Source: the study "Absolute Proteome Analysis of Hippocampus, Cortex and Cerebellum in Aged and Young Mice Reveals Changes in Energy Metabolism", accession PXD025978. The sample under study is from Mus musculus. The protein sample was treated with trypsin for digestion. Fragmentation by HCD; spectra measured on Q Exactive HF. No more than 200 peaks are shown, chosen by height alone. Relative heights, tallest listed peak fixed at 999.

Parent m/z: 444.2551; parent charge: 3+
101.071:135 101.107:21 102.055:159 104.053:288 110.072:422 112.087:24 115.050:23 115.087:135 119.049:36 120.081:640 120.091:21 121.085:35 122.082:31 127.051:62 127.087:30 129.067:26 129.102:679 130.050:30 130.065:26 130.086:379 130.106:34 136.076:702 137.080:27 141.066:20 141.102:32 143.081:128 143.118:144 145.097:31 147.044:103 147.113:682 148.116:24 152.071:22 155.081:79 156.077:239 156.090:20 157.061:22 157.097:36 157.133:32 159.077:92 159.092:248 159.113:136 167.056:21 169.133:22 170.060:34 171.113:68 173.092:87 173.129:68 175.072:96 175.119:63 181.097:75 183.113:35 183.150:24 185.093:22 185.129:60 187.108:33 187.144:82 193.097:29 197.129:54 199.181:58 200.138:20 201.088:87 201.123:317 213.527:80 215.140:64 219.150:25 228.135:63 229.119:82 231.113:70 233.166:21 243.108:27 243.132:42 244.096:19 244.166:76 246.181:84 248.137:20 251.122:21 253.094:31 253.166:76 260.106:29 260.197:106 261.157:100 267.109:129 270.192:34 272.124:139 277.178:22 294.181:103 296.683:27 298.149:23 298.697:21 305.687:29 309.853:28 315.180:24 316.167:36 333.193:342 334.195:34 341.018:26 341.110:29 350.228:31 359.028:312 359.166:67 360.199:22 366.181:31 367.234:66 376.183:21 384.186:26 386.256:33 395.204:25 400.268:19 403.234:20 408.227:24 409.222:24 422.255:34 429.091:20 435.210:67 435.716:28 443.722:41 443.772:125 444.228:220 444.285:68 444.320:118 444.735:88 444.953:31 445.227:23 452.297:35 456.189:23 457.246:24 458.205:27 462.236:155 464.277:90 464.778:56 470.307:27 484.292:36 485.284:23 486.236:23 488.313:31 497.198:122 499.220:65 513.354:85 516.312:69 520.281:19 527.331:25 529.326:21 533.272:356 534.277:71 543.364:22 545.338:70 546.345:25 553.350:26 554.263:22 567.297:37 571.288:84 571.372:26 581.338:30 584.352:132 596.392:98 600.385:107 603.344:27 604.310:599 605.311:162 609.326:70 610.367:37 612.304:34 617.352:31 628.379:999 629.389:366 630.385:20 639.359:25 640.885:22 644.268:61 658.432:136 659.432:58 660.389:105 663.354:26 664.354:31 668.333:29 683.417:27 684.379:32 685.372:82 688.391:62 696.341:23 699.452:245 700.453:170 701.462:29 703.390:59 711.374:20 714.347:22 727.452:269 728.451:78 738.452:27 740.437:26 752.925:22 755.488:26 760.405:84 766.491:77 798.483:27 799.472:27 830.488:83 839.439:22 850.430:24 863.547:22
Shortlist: {"IRVTTGVAAEWK": "99%"}
Precursor mass error: +2.2 ppm
Explained intensity: 39%
Backbone bonds with an ion: 9 of 11
From protein: NADH-ubiquinone oxidoreductase 75 kDa subunit, mitochondrial (Ndufs1, Q91VD9)
Location: 500-511
Organism: Mus musculus
Measured neutral mass: 1329.743 Da
Residues whose order the peaks leave open: I1-R2, V3-T4
Fragment assignments: 628.38: b6; 147.11: y1; 129.10: y1-H2O; 604.31: y5; 130.09: y1-NH3; 533.27: y4; 333.19: y2; 727.45: b7; 159.09: imm. W; 699.45: a7; 444.23: y3-H2O; 700.45: a7 isotope; 605.31: y5 isotope; 102.06: imm. E; 462.24: y3; 272.12: int(AAE); 600.39: a6; 760.41: y7; 685.37: y6-H2O; 728.45: b7 isotope; 253.17: b2-NH3; 534.28: y4 isotope; 228.14: int(GVA); 610.37: b6-H2O; 316.17: y2-NH3; 452.30: b4-H2O; 334.20: y2 isotope; 270.19: b2; 127.09: b2-NH3++; 305.69: b6-H2O++; 701.46: a7 2nd isotope; 798.48: b8; 458.21: int(AAEW); 470.31: b4; 553.35: b5-H2O; 315.18: y2-H2O; 112.09: imm. R-NH3; 148.12: y1 isotope; 277.18: b5-H2O++; 101.11: imm. K